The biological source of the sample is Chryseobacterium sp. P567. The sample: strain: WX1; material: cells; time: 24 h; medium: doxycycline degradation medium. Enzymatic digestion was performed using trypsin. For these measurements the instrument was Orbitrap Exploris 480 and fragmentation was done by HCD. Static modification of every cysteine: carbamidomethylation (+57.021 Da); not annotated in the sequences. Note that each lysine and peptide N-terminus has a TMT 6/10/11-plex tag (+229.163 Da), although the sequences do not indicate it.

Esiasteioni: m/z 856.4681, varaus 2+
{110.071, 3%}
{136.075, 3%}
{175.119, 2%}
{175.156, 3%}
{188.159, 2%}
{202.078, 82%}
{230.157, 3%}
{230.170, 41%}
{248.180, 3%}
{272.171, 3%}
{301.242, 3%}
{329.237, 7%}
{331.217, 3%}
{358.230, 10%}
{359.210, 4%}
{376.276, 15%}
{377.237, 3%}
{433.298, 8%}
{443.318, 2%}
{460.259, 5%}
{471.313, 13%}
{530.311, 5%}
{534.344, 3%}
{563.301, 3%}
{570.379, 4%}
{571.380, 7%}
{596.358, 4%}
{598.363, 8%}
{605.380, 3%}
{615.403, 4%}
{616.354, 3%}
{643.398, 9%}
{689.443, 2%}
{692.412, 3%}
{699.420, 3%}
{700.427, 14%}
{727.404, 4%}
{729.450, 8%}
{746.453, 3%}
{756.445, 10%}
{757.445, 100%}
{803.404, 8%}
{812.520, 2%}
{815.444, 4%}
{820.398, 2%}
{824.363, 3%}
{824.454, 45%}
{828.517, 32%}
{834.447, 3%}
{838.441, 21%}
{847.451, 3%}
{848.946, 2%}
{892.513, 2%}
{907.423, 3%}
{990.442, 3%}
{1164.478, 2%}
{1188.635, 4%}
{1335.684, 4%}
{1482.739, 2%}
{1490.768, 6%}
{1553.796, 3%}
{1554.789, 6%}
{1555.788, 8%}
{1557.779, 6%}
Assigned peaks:
ion	m/z
y1	376.276
y2	433.298
y3	534.344
y4	605.380
y5	692.412
y7	892.513
y12	1335.684
b1	377.237
b3	563.301
b6	820.398
b7	907.423
precursor-H2O^2	847.451
tag ion	230.170
Proposed peptides: {"FGEGAESLSATGK": 0.90}
Formula: C69[13C]8H124N16[15N]2O25
Calculated mass: 1710.9194 Da
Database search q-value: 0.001
Specificity: one end was not made by the enzyme
Order not shown by the fragments: G2-E3, G4-E6